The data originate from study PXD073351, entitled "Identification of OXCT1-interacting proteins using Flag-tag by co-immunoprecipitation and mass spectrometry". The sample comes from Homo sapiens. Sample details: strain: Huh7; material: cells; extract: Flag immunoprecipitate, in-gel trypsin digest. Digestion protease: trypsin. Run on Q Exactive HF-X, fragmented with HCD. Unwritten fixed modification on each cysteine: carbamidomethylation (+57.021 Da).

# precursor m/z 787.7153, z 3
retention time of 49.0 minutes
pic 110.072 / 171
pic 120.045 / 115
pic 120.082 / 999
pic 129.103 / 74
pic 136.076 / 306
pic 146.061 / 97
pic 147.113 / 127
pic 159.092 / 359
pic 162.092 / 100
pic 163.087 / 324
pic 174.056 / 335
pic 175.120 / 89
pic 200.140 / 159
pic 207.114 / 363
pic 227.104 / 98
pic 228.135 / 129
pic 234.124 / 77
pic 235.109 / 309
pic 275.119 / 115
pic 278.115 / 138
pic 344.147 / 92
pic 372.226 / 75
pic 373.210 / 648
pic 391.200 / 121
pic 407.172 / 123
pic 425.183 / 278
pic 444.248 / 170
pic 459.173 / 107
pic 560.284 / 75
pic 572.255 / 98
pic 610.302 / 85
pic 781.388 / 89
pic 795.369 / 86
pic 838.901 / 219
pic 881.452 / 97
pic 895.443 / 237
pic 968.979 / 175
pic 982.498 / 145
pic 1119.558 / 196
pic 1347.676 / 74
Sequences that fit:
#1 FSW[Trp->Kynurenin]FIDDVEVHTAQTHAPEK (0.90)
PTMs: oxidation to kynurenine on W3 | Monoisotopic mass: 2360.1073 Da | Error: +7.1 ppm | Intensity explained: 71% | Bonds covered: 12 of 19
Peaks accounted for: imm. H 110.072, imm. F 120.082, y1-H2O+ 129.103, y1+ 147.113, imm. W 159.092, a2+ 207.114, internal PE 227.104, b2+ 235.109, internal SW[Trp->Kynurenin] 278.115, internal IDD 344.147, y3+ 373.210, b3-H2O+ 407.172, b3+ 425.183, y4+ 444.248, internal DDVE 459.173, y10++ 560.284, b4+ 572.255, y14++ 781.388, y15++ 838.901, y8+ 881.452, y16++ 895.443, y17++ 968.979, y9+ 982.498, y10+ 1119.558, y12+ 1347.676